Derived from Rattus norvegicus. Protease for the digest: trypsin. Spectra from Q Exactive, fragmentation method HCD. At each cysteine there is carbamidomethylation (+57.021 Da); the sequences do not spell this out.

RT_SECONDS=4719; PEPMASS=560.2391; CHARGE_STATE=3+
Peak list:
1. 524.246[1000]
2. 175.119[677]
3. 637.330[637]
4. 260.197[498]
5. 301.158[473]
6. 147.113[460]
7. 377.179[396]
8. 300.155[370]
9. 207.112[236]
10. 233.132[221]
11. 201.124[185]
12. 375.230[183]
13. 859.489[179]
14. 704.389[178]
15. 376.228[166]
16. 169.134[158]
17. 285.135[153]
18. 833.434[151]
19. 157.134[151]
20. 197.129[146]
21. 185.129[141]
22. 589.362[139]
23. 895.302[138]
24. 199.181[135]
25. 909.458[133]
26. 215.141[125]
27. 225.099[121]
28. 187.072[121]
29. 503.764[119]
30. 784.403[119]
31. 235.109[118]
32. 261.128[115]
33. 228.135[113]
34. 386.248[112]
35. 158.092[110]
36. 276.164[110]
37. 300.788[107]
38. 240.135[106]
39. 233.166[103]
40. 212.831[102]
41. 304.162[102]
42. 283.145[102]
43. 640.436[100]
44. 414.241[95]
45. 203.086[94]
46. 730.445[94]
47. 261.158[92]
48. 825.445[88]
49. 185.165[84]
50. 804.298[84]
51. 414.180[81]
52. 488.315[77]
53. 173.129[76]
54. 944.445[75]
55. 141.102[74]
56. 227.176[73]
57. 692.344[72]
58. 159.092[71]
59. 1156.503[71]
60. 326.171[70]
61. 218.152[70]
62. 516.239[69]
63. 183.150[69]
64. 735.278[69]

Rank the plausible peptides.
1. YASHEM[Oxidation]CFLFSDR (prob. 99%)

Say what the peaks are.
ion	m/z
y1-NH3	158.092
y1	175.119
a2	207.112
b2	235.109
y3	377.179
y4	524.246
y5	637.330
b6	735.278
y6	784.403
b7	895.302
y7	944.445

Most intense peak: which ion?
m/z 524.246 is identified as y4, representing the last 4 residues (FSDR), charge 1+.

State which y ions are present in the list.
y1, y3, y4, y5, y6 and y7.

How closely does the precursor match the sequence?
+2.3 ppm, based on a calculated m/z of 560.2378.

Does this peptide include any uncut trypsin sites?
No site was missed.